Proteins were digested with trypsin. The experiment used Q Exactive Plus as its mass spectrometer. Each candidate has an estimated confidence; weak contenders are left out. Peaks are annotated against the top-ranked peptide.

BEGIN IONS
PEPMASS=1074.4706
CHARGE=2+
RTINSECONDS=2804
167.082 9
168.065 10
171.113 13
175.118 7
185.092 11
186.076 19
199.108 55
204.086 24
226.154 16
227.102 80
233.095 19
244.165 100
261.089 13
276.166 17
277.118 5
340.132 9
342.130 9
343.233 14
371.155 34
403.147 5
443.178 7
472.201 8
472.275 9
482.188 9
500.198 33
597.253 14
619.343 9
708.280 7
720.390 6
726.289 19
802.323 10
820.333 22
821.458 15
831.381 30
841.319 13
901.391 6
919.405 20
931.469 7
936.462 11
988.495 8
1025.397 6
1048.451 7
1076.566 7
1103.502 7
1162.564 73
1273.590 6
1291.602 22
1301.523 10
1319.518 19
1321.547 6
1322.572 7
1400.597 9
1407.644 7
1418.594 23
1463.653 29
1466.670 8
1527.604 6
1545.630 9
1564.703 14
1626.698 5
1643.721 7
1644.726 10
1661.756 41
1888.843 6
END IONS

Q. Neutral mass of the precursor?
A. 2146.927 Da, the result of (m/z minus 1.00728) times 2.

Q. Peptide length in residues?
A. Number of residues: 19.

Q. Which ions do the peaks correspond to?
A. y(2) +PK at 244.17 | y(3) +V at 343.23 | y(4) +E at 472.28 | y(5) +F at 619.34 | y(6) +T at 720.39 | y(8) +DT at 936.46 | y(10) +PE at 1162.56 | y(11) +E at 1291.60 | y(13) +GD at 1463.65 | y(14) +T at 1564.70 | y(15) +P at 1661.76 | y(15)^2 at 831.38 | b(2) +EM at 261.09 | y(2)-H2O at 226.15 | y(11)-H2O at 1273.59 | y(15)-H2O at 1643.72 | y(15)-NH3 at 1644.73 | b(3)-H2O at 340.13 | a(2) at 233.10 | int(DEP) at 342.13 | int(PTGD) at 371.16 | int(TGDE) at 403.15 | int(PEDT) at 443.18 | int(PTGDE) at 500.20 | int(PEPTGD) at 597.25

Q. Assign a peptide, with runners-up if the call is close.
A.
  EMPEPTGDEPEDTTFEVPK (confidence 99%)

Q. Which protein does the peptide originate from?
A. Glucagon-like peptide 1 receptor (JEQ12_010328, A0A835ZPZ8), residues 2513 to 2531 (shared; other genes: 1).

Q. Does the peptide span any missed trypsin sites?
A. Zero missed sites.

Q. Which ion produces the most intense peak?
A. For m/z 244.165, the assignment is y(2): the last 2 residues (PK), charge 1+.

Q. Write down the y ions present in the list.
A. y2, y3, y4, y5, y6, y8, y10, y11, y13, y14 and y15.